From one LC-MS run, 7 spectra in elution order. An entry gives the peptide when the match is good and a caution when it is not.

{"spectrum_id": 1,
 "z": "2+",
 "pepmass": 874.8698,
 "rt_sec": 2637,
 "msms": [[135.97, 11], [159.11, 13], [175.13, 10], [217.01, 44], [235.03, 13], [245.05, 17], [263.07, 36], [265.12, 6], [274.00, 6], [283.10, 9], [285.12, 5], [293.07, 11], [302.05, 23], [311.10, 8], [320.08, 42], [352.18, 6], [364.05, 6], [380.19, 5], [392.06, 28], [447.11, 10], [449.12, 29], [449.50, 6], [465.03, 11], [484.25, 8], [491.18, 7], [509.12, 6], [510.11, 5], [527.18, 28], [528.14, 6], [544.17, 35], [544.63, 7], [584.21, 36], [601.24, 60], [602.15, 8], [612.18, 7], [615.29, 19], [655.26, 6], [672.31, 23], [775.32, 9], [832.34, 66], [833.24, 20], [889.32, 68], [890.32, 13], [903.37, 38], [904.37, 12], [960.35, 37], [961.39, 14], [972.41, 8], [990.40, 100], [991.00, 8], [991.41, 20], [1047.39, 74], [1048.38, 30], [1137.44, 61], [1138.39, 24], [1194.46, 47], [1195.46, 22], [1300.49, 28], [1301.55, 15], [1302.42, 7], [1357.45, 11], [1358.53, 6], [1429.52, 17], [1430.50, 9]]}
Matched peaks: 175.13 is y1 | 447.11 is y4 | 544.17 is y5 | 615.29 is y6 | 775.32 is y7 | 832.34 is y8 | 903.37 is y9 | 990.40 is y10 | 1137.44 is y11 | 1300.49 is y12 | 1429.52 is y13 | 320.08 is b2 | 449.12 is b3 | 612.18 is b4 | 1302.42 is b11 | 285.12 is y2-H2O | 527.18 is y5-NH3 | 972.41 is y10-H2O | 302.05 is b2-H2O | 584.21 is a4 | 135.97 is imm(Y) | 528.14 is y5-NH3 13C | 833.24 is y8 13C | 904.37 is y9 13C | 1138.39 is y11 13C | 1301.55 is y12 13C | 1430.50 is y13 13C
Top hit: (+57.02)-FDEYFSAGC(+57.02)APGSQR
Posterior probability: 0.30
Next best: FD(+57.02)EYFSAGC(+57.02)APGSQR, 0.30; FDE(+57.02)YFSAGC(+57.02)APGSQR, 0.10
The doubt is over which residue is modified.

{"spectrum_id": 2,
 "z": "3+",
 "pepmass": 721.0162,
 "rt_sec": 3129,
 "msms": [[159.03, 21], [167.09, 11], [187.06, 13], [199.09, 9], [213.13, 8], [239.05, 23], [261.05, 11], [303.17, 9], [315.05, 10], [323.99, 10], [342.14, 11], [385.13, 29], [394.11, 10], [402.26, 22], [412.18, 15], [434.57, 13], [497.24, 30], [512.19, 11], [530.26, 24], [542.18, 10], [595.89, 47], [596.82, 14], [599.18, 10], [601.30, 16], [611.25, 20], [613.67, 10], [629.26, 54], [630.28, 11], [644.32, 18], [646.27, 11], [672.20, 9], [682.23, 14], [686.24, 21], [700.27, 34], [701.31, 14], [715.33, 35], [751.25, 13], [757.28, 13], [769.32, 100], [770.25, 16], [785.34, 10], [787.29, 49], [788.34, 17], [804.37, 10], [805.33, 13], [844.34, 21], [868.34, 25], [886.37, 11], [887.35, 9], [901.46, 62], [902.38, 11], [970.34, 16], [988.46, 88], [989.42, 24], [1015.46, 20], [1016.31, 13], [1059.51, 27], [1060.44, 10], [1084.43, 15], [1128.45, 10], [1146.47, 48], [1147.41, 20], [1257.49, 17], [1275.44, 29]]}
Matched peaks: 303.17 is y3 | 497.24 is y4 | 644.32 is y5 | 715.33 is y6 | 844.34 is y7 | 901.46 is y8 | 988.46 is y9 | 1059.51 is y10 | 1146.47 is y11 | 1275.44 is y12 | 239.05 is b2 | 629.26 is b6 | 315.05 is b6++ | 700.27 is b7 | 787.29 is b8 | 394.11 is b8++ | 886.37 is b9 | 1015.46 is b10 | 187.06 is y2-NH3 | 1128.45 is y11-H2O | 1257.49 is y12-H2O | 512.19 is b5-H2O | 611.25 is b6-H2O | 682.23 is b7-H2O | 769.32 is b8-H2O | 868.34 is b9-H2O | 1084.43 is b11-H2O | 601.30 is a6 | 530.26 is b5 or y10++ | 970.34 is y9-H2O or b19-H2O++ | 630.28 is b6 13C | 701.31 is b7 13C | 770.25 is b8-H2O 13C | 788.34 is b8 13C | 902.38 is y8 13C | 989.42 is y9 13C | 1016.31 is b10 13C | 1060.44 is y10 13C | 1147.41 is y11 13C
Top hit: HTFSGVASVESASGEAFH(+57.02)VGK
Posterior probability: 0.70
Next best: none close

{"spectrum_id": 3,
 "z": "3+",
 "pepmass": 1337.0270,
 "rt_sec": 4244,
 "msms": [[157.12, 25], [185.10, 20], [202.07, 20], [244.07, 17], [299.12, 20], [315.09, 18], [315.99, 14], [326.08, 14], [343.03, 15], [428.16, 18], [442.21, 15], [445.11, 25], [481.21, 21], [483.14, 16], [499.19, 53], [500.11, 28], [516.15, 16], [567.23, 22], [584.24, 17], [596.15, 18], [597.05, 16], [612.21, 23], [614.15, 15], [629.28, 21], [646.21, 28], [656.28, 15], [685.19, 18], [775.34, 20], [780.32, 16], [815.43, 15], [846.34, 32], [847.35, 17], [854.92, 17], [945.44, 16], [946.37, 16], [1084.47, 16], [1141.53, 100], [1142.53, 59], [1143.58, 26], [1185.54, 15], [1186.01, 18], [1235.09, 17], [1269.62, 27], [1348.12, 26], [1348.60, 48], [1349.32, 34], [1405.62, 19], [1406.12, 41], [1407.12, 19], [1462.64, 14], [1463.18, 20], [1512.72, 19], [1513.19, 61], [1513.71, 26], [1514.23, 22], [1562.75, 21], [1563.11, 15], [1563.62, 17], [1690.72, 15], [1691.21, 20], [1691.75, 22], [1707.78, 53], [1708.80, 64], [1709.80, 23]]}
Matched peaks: 499.19 is y4 | 646.21 is y5 | 775.34 is y6 | 846.34 is y7 | 945.44 is y8 | 1141.53 is y10 | 1269.62 is y11 | 1707.78 is y15 | 1185.54 is y21++ | 1235.09 is y22++ | 1348.60 is y25++ | 1406.12 is y26++ | 1462.64 is y27++ | 1513.19 is y28++ | 1562.75 is y29++ | 1691.21 is y32++ | 185.10 is b2 | 815.43 is b8 | 481.21 is y4-H2O | 483.14 is b5-NH3 | 612.21 is b6-NH3 | 157.12 is a2 | 244.07 is a3 | 1513.71 is a16 | 629.28 is b6 or y5-NH3 | 847.35 is y7 13C | 1142.53 is y10 13C | 1708.80 is y15 13C
Top hit: AISNNEADAVTLDGGLVYEAGLKPNNLKPVVAEFH(+57.02)GTK
Posterior probability: 0.70
Next best: none close

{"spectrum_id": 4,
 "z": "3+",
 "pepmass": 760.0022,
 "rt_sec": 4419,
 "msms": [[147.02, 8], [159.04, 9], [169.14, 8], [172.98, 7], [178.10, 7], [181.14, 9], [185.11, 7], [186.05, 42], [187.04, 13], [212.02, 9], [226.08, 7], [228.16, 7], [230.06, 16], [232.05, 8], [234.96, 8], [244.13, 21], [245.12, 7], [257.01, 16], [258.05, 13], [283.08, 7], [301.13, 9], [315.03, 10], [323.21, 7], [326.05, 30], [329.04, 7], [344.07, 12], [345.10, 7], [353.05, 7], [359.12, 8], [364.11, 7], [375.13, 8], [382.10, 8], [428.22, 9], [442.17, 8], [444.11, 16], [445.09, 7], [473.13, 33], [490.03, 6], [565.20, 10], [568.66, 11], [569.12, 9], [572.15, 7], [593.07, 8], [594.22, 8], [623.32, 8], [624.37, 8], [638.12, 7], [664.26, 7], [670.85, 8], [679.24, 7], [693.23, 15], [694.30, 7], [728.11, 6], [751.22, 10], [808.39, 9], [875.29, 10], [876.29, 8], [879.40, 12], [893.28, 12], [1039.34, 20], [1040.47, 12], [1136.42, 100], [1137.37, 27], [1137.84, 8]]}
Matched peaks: 147.02 is y1 | 244.13 is y2 | 565.20 is y5 | 283.08 is y5++ | 693.23 is y6 | 808.39 is y7 | 879.40 is y8 | 1039.34 is y9 | 1136.42 is y10 | 568.66 is y10++ | 186.05 is b2 | 257.01 is b3 | 344.07 is b4 | 638.12 is b6 | 442.17 is b9++ | 226.08 is y2-H2O | 326.05 is b4-H2O | 473.13 is b5-H2O | 694.30 is y6 13C | 1040.47 is y9 13C | 1137.37 is y10 13C
Top hit: (+43.01)-AAASFFSASC(+57.02)VPC(+57.02)ADQSSFPK
Posterior probability: 0.90
Next best: none close
Calculated mass: 2276.9831 Da; Precursor error: +0.8 ppm; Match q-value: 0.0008; Order not fixed by the main ion series: A1-A2, S7-S9, C10-V11, S17-F19

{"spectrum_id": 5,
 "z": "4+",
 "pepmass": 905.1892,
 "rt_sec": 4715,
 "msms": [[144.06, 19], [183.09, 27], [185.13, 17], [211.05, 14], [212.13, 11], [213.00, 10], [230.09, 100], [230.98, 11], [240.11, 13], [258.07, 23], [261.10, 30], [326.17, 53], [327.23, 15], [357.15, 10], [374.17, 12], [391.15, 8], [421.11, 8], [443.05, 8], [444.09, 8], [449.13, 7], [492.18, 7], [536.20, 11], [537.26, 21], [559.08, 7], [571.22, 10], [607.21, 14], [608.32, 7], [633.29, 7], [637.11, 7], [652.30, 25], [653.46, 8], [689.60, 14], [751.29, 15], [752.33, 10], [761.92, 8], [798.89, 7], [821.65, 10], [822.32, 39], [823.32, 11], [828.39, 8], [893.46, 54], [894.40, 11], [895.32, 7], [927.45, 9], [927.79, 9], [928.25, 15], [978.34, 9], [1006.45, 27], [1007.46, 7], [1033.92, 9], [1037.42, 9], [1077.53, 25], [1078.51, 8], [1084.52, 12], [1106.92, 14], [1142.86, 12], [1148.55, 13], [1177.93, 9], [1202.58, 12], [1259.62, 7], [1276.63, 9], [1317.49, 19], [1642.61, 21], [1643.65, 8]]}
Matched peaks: 261.10 is y2 | 374.17 is y3 | 537.26 is y4 | 652.30 is y5 | 751.29 is y6 | 822.32 is y7 | 893.46 is y8 | 1006.45 is y9 | 1077.53 is y10 | 1148.55 is y11 | 1276.63 is y12 | 258.07 is b2 | 1084.52 is b10 | 1106.92 is b20++ | 357.15 is y3-NH3 | 1259.62 is y12-NH3 | 240.11 is b2-H2O | 230.09 is a2 | 653.46 is y5 13C | 752.33 is y6 13C | 823.32 is y7 13C | 894.40 is y8 13C | 1007.46 is y9 13C | 1078.51 is y10 13C
Top hit: (+57.02)-SIPLDPIAGYKEPAC(+57.02)DDPDTEQAALAAVDYINK
Posterior probability: 0.30
Next best: none close

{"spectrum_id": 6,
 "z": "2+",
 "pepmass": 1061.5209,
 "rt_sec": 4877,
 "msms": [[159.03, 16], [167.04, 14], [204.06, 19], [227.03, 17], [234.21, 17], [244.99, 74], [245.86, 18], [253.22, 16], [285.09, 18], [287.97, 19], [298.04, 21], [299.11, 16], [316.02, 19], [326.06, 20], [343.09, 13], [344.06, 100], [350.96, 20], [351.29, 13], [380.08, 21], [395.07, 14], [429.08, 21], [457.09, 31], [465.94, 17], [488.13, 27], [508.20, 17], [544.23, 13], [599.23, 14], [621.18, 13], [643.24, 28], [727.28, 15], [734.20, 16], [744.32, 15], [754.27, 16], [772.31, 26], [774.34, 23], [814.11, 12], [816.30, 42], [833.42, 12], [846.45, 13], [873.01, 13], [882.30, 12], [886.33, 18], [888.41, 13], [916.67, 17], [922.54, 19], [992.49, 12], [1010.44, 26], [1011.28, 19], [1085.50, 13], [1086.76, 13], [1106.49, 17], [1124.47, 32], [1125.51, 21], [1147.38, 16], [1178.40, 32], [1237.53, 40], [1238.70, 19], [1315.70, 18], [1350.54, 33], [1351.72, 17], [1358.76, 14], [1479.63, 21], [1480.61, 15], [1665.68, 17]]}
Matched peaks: 204.06 is y2 | 488.13 is y4 | 816.30 is y7 | 1010.44 is y8 | 1124.47 is y9 | 1237.53 is y10 | 1350.54 is y11 | 1479.63 is y12 | 1665.68 is y13 | 833.42 is y13++ | 244.99 is b2 | 344.06 is b3 | 457.09 is b4 | 643.24 is b5 | 772.31 is b6 | 886.33 is b14++ | 599.23 is y5-H2O | 727.28 is y6-H2O | 227.03 is b2-H2O | 326.06 is b3-H2O | 754.27 is b6-H2O | 316.02 is a3 | 429.08 is a4 | 744.32 is a6 | 159.03 is imm(W) | 1011.28 is y8 13C | 1125.51 is y9 13C | 1238.70 is y10 13C | 1351.72 is y11 13C | 1480.61 is y12 13C
Top hit: EDVIWELLNH(+57.02)AQEHFGK
Posterior probability: 0.70
Next best: none close

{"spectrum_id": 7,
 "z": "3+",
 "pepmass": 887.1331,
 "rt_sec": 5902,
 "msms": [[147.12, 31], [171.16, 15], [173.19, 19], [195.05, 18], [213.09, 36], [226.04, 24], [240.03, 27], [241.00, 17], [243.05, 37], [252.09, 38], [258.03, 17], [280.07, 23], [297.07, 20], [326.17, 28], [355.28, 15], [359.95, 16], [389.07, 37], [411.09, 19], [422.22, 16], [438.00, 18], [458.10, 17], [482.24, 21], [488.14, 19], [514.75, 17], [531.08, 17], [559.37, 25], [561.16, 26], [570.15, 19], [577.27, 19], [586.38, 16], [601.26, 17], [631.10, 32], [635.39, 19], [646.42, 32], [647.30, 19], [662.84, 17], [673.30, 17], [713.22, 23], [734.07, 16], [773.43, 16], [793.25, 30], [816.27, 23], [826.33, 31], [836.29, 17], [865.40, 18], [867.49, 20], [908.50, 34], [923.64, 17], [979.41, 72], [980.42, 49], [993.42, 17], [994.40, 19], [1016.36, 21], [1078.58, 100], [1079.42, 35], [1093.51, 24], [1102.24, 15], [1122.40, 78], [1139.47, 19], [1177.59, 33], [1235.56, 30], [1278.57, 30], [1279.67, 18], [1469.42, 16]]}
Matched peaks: 147.12 is y1 | 389.07 is y3 | 195.05 is y3++ | 252.09 is y4++ | 559.37 is y5 | 280.07 is y5++ | 646.42 is y6 | 793.25 is y7 | 908.50 is y8 | 979.41 is y9 | 1078.58 is y10 | 1177.59 is y11 | 1278.57 is y12 | 482.24 is b4 | 1139.47 is b9 | 258.03 is y2-H2O | 240.03 is b2-NH3 | 577.27 is b5-H2O | 865.40 is b7-NH3 | 993.42 is b8-H2O | 994.40 is b8-NH3 | 1235.56 is b10-NH3 | 867.49 is b15-H2O++ | 326.17 is a3 | 980.42 is y9 13C | 1079.42 is y10 13C | 1279.67 is y12 13C
Top hit: QKPQITE(+57.02)EQLETVVADFSGLLEK
Posterior probability: 0.40
Next best: QK(+57.02)PQITEEQLETVVADFSGLLEK, 0.15; QKPQITEE(+57.02)QLETVVADFSGLLEK, 0.10; (+57.02)-QKPQITEEQLETVVADFSGLLEK, 0.05
The doubt is over which residue is modified.

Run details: Protein digestion was performed with trypsin. Dissociation method: HCD. Low-resolution MS/MS; allow 0.5 m/z on fragment masses.